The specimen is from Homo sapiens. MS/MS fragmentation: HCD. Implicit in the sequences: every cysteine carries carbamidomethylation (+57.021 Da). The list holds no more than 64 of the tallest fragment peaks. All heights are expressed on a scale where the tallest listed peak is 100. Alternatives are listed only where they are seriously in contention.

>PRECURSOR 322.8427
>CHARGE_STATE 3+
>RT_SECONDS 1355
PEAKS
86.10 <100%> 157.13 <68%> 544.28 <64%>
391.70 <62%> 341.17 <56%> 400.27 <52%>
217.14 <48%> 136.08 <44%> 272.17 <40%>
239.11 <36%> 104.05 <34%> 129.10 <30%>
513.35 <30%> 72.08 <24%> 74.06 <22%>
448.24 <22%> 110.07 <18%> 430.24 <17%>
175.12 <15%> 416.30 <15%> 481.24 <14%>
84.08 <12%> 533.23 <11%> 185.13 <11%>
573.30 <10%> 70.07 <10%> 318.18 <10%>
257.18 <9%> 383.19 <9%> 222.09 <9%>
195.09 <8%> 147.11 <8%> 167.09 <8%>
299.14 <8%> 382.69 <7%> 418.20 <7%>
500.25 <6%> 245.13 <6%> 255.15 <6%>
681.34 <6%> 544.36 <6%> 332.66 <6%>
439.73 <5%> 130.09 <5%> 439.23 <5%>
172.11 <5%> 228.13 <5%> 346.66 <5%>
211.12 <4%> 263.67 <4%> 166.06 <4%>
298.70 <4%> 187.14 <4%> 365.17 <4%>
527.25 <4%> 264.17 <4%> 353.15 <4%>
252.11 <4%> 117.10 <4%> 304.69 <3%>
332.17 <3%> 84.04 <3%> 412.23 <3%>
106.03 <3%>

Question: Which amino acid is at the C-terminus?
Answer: R = arginine.

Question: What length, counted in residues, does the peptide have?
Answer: It contains 9 residues.

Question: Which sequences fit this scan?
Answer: ALTHNGTPR - 99%

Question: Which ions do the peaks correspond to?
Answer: 70.07 P immonium, 74.06 T immonium, 86.10 L/I immonium, 110.07 H immonium, 157.13 a2, 175.12 y1, 185.13 b2, 211.12 internal-TH-CO, 239.11 internal-TH, 252.11 internal-HN, 255.15 y2-NH3, 272.17 y2, 332.17 y6-H2O++, 332.66 y6-NH3++, 341.17 y6++, 382.69 y7-H2O++, 383.19 y7-NH3++, 391.70 y7++, 412.23 y4-H2O, 430.24 y4, 439.73 y8-NH3++, 448.24 y8++, 527.25 y5-NH3, 544.28 y5, 681.34 y6

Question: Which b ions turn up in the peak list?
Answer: b2.

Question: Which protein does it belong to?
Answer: Ras-related GTP-binding protein C (RRAGC, Q9HB90), residues 388 to 396.